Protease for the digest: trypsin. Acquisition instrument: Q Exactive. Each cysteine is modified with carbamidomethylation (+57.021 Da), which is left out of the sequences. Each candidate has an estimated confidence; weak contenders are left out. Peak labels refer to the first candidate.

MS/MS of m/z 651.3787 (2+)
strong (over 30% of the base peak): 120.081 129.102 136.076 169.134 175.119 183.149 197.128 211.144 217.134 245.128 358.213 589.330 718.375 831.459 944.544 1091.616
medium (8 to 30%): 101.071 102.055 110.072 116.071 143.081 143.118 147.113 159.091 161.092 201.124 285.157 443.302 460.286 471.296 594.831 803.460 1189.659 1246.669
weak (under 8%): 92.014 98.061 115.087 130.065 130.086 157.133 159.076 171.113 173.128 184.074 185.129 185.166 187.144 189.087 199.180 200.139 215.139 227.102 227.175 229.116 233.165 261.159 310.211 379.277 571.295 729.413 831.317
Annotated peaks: 175.119 = y1 +R; 460.286 = y4 +ALT; 589.330 = y5 +E; 718.375 = y6 +E; 831.459 = y7 +L; 944.544 = y8 +L; 1091.616 = y9 +F; 594.831 = y10^2 +P; 211.144 = b2 +IP; 358.213 = b3 +F; 471.296 = b4 +L; 183.149 = a2; 443.302 = a4; 157.133 = internal AL-CO; 185.129 = internal AL; 187.144 = internal LT-CO; 197.128 = internal LT-H2O; 199.180 = internal LL-CO; 215.139 = internal LT; 217.134 = internal PF-CO; 227.175 = internal LL; 233.165 = internal FL-CO; 245.128 = internal PF; 261.159 = internal FL; 102.055 = Imm-E; 120.081 = Imm-F
Rank 1: IPFLLEEALTR
Match confidence: 99%
Modifications: none | Mass error: +2.9 ppm | Cleavages seen: 8 of 10 | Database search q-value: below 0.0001 | Precursor neutral mass: 1300.743 Da | Residues whose order the peaks leave open: A8-T10